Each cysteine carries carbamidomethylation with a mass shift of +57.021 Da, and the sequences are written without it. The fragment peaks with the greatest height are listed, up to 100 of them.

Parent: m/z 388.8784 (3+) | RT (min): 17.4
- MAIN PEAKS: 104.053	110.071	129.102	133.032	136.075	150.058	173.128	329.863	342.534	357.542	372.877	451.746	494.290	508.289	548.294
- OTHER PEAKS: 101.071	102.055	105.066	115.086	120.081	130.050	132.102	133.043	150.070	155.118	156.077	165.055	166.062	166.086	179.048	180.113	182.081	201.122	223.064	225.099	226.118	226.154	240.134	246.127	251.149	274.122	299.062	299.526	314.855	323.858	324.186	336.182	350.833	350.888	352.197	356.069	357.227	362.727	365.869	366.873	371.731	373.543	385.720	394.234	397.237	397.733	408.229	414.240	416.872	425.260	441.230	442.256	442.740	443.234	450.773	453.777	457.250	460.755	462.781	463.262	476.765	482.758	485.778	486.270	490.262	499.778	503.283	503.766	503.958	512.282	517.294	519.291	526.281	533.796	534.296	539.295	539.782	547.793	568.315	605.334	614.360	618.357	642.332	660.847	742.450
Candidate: SLREKKCIM
Match confidence: very strong
Other candidates: none
Modifications: only the fixed ones; Molecular formula: C48H89N15O14S2; Calculated monoisotopic mass: 1163.6155 Da; Precursor mass error: -1.8 ppm; Intensity explained: 24%; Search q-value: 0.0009; Protein: WD repeat-containing protein 7 (WDR7, Q9Y4E6); Residues: 546-554; Taxon: Homo sapiens; Neutral mass: 1163.613 Da; Residues the ladder does not order: none
Identified fragments:
  150.06 y1
  104.05 imm. M
  508.29 b8^2
  451.75 b7^2
  173.13 a2
  614.36 b5
  486.27 b4
  539.30 y8^2
  102.06 imm. E
  742.45 b6
  371.73 b6^2
  442.74 b7-H2O^2
  133.04 imm. C(cam)
  443.23 b7-NH3^2
  201.12 b2
  499.78 b8-NH3^2
  362.73 b6-H2O^2
  357.23 b3
  482.76 y7^2

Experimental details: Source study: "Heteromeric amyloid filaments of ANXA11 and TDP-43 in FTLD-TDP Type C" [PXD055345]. The sample under study is from Homo sapiens. Recorded for this sample: material: prefrontal cortex, sarkosyl-insoluble filament extract; clinical group: FTLD-TDP type C; extract: sarkosyl-insoluble, chymotrypsin digest; fraction: 3. enzyme=chymotrypsin. Instrument used: Q Exactive Plus. Fragmentation used: HCD.